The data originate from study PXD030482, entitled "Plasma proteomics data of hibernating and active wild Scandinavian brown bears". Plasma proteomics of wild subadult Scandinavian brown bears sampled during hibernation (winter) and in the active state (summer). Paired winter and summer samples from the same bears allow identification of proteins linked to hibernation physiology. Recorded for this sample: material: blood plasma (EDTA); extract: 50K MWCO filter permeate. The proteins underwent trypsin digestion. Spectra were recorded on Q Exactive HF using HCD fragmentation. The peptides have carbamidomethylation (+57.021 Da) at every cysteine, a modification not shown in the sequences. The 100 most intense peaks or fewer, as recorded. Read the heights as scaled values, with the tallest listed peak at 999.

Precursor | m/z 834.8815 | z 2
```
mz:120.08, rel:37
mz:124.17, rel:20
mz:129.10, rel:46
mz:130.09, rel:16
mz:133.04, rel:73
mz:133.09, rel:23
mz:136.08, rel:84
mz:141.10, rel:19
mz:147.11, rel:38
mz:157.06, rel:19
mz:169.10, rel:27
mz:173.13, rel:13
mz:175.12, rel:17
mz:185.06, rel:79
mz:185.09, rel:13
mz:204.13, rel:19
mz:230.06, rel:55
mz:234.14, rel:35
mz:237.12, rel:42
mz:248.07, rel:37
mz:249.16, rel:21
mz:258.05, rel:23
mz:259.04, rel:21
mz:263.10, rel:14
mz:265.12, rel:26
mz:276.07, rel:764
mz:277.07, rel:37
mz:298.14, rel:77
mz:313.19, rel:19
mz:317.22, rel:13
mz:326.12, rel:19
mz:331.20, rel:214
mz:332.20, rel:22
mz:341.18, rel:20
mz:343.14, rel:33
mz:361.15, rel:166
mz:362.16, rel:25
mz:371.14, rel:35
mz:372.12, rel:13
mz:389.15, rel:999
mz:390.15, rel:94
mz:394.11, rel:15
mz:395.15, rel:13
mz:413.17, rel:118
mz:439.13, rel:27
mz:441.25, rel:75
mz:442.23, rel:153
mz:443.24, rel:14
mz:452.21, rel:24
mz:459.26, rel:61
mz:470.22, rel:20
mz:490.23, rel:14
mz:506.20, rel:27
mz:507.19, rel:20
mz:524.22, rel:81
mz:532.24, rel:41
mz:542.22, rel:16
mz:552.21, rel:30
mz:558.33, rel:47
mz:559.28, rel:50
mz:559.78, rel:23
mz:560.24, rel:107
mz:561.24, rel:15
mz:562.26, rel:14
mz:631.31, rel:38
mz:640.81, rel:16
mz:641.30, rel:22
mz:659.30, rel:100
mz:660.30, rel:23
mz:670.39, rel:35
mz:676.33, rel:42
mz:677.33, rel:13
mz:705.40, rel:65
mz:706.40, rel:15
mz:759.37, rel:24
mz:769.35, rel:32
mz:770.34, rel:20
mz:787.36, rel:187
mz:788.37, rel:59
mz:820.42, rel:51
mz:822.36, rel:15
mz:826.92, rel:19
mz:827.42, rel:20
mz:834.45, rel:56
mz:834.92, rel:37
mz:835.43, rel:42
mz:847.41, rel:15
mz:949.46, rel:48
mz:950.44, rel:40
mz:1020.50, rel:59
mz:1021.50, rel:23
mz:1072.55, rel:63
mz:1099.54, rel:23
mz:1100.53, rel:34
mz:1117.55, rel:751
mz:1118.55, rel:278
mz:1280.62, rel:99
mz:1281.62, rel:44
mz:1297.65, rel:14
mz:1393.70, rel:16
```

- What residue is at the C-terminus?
  Lysine, written K.

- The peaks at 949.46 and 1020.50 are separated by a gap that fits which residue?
  The spacing comes out at 71.04. That corresponds to alanine (A), residue mass 71.04.

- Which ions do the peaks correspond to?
  - y1, 147.11
- y2, 234.14
- y3, 331.20
- y4, 459.26
- y5, 558.33
- y6, 705.40
- y7, 820.42
- y8, 949.46
- y9, 1020.50
- y10, 1117.55
- y10^2, 559.28
- y11, 1280.62
- y11^2, 640.81
- y12, 1393.70
- b2, 276.07
- b3, 389.15
- b4, 552.21
- y1-H2O, 129.10
- y1-NH3, 130.09
- y3-H2O, 313.19
- y4-H2O, 441.25
- y4-NH3, 442.23
- y10-H2O, 1099.54
- y10-NH3, 1100.53
- b2-H2O, 258.05
- b3-H2O, 371.14
- a1, 133.04
- a2, 248.07
- a3, 361.15
- a4, 524.22
- int. PA-CO, 141.10
- int. PA, 169.10
- int. PS, 185.09
- int. DF, 263.10
- int. PAE, 298.14
- int. PAED, 413.17
- int. DFVQ, 490.23
- int. PAEDF, 560.24
- int. PAEDFV, 659.30
- immonium F, 120.08
- immonium Y, 136.08
- b2+i, 277.07
- y3+i, 332.20
- b3+i, 390.15
- y10^2+i, 559.78
- int. PAEDF+i, 561.24
- int. PAEDFV+i, 660.30
- y6+i, 706.40
- y9+i, 1021.50
- y10+i, 1118.55
- y11+i, 1281.62

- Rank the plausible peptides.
  CDLYPAEDFVQPSK (prob. 99%)

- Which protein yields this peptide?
  Thiol proteinase inhibitor (KNG1, A0A384D9F9, Ursus maritimus), residues 247 to 260.

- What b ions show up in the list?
  b2, b3 and b4.

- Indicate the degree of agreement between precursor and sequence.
  theoretical_mz=834.8823; error=-1.0 ppm.

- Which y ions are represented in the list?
  y1, y2, y3, y4, y5, y6, y7, y8, y9, y10, y11 and y12.